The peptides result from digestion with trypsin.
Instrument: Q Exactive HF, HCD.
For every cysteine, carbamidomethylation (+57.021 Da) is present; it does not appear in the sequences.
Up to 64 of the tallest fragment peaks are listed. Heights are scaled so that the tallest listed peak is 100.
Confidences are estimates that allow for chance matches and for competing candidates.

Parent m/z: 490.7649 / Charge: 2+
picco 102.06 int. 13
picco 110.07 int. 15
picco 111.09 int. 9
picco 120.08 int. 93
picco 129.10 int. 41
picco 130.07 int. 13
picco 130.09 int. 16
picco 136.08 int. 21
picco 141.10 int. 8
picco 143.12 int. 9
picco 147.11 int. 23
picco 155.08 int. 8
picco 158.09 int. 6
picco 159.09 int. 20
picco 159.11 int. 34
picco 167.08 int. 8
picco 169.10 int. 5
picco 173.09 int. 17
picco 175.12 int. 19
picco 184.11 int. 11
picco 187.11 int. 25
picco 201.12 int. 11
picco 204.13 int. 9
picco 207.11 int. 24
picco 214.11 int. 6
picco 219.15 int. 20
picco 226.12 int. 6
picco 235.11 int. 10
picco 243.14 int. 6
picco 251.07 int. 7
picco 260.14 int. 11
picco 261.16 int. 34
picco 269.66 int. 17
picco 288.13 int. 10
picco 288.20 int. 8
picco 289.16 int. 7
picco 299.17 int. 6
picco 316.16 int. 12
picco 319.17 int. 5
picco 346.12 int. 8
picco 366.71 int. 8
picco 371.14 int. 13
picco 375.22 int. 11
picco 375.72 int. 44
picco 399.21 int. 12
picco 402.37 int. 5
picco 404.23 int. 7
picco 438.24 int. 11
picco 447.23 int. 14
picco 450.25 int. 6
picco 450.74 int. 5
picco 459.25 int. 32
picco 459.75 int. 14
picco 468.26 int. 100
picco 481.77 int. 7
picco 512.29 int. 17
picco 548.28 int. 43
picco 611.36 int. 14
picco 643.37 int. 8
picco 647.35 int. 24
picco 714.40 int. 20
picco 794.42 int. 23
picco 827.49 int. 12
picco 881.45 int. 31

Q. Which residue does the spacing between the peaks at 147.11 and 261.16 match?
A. The two peaks differ by 114.05; this matches asparagine (N), residue mass 114.04.

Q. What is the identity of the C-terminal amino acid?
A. Lysine [K].

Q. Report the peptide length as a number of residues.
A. A total of 8 residues.

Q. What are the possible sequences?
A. {"VSFVTWNK": "confident"}

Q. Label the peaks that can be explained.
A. {"120.08": "imm. F", "548.28": "y(4)", "129.10": "y(1)-H2O", "261.16": "y(2)", "159.11": "a(2)", "881.45": "y(7)", "187.11": "b(2)", "647.35": "y(5)", "147.11": "y(1)", "794.42": "y(6)", "159.09": "imm. W", "130.09": "y(1)-NH3", "447.23": "y(3)", "316.16": "b(3)-H2O", "243.14": "y(2)-H2O", "169.10": "b(2)-H2O"}

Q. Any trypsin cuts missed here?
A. The peptide contains none.

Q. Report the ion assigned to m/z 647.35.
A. Identity of m/z 647.35: y(5) - the last 5 residues (VTWNK), charge 1+.